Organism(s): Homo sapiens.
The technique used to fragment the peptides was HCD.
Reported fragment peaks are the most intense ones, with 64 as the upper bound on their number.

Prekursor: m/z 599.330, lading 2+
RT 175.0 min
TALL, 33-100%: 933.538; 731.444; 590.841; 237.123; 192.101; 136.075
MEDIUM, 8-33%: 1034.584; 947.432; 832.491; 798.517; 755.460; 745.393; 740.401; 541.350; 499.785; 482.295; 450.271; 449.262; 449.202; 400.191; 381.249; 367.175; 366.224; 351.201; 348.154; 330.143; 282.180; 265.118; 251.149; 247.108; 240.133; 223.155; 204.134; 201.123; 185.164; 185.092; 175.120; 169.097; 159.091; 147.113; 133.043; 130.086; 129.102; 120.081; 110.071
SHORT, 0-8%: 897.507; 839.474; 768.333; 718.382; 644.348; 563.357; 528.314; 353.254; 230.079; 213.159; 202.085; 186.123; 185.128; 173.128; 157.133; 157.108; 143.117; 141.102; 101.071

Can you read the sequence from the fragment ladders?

The precursor's neutral mass is 1196.645 Da, given m/z 599.330 and charge 2+.

y ladder as read from the C-terminus, with water plus a proton (19.018) as the base:
y1 147.113: +128.095 = K
y2 204.134: +57.021 = G
y3 351.201: +147.067 = F
y4 450.271: +99.070 = V
y5 563.357: +113.086 = L/I
y7 731.444: +168.087 = possibly A + P (order not shown)
y8 832.491: +101.047 = T
y9 933.538: +101.047 = T
y10 1034.584: +101.046 = T
The gap from the last y ion to the whole peptide (MH+) is 163.07, which corresponds to Y

Partial sequence: YTTT<gap 168.087>LVFGK. Each L may be isoleucine.

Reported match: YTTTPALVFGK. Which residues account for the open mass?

168.087 = PA (calculated 168.090)
Its calculated mass is 1196.644 Da, and the precursor gives 1196.645.

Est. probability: 0.99
Marked peaks:
120.081 imm F
129.102 y1-H2O
130.086 y1-NH3
136.075 imm Y
141.102 internal PA-CO
147.113 y1
157.133 internal AL-CO
169.097 internal PA
185.128 internal AL
185.164 internal LV-CO
186.123 y2-H2O
204.134 y2
213.159 internal LV
237.123 a2
247.108 b2-H2O
265.118 b2
282.180 y5 2+
348.154 b3-H2O
351.201 y3
366.224 y7 2+
381.249 internal PALV
449.202 b4-H2O
450.271 y4
528.314 internal PALVF
563.357 y5
731.444 y7
832.491 y8
933.538 y9
1034.584 y10